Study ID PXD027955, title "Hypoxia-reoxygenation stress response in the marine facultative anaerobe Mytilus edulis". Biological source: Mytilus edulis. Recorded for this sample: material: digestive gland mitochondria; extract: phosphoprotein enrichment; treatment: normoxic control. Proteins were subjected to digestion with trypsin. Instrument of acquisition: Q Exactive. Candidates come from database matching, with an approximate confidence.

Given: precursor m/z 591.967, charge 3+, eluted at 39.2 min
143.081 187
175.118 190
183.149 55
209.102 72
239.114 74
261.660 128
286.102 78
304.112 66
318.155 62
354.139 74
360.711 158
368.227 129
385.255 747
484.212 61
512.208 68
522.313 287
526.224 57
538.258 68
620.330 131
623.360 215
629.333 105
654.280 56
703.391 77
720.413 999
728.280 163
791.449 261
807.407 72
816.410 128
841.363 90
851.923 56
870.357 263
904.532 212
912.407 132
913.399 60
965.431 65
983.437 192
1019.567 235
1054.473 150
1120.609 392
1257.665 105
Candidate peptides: {"AASDTAHTDLAPTHPIR": "99%"}
Formula: C75H120N24O26
Share of listed intensity explained: 88%
Backbone bonds with an ion: 12 of 16
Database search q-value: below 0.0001
Protein match: 14-3-3 protein epsilon (MEDL_53474, A0A8S3UF93)
Location: 154-170
Taxon: Mytilus edulis
Stretches of unproven order: S3-A6, P15-I16
Marked peaks: 143.081 -> b2, 175.118 -> y1, 209.102 -> int(AH), 239.114 -> int(HT), 261.660 -> y4++, 286.102 -> int(SDT-H2O), 304.112 -> int(SDT), 354.139 -> int(HTD), 360.711 -> y6++, 368.227 -> y3-NH3, 385.255 -> y3, 522.313 -> y4, 620.330 -> y11-H2O++, 623.360 -> y5, 629.333 -> y11++, 654.280 -> b7, 703.391 -> y6-NH3, 720.413 -> y6, 791.449 -> y7, 807.407 -> y15-H2O++, 816.410 -> y15++, 851.923 -> y16++, 870.357 -> b9, 904.532 -> y8, 965.431 -> b10-H2O, 983.437 -> b10, 1019.567 -> y9, 1054.473 -> b11, 1120.609 -> y10, 1257.665 -> y11